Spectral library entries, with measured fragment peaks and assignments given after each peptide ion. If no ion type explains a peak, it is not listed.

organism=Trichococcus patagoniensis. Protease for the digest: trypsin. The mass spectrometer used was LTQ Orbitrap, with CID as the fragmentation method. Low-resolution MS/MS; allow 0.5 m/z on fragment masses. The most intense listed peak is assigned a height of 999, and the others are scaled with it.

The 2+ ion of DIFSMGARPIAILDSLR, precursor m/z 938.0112
```text
375.23 / 369 = y3
577.39 / 161 = y10^2
641.30 / 101 = y12^2
880.55 / 839 = y16^2
928.95 / 264 = parent-H2O^2
997.50 / 326 = y9
1264.56 / 115 = y12-NH3
1272.77 / 62 = b12
1500.66 / 999 = b14
1501.58 / 736 = b14 13C
1629.86 / 54 = y15-NH3
1700.84 / 86 = b16
1701.88 / 49 = b16 13C
```
Est. probability: 99%

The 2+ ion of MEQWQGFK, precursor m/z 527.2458
```text
260.98 / 151 = b2
294.00 / 117 = y2
351.14 / 151 = y3
388.94 / 178 = b3
518.45 / 749 = parent-H2O^2
575.17 / 125 = b4
665.32 / 311 = y5
703.24 / 74 = b5
793.16 / 999 = y6
922.42 / 297 = y7
```
Est. probability: 99%

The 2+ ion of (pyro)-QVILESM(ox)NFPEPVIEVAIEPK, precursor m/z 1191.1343
```text
785.19 / 49 = y7
1061.27 / 714 = b9
1062.19 / 65 = b9 13C
1077.06 / 106 = y19-H2O^2
1094.49 / 150 = y10
1130.33 / 111 = a10
1158.55 / 74 = b10
1159.66 / 26 = b10 13C
1320.43 / 999 = y12
1466.77 / 111 = b13-NH3
1581.62 / 59 = y14
1596.44 / 127 = b14
1815.76 / 49 = y16
1824.97 / 57 = b16
1878.77 / 51 = b17-NH3
1895.84 / 190 = b17
1896.67 / 31 = b17 13C
```
Est. probability: 90%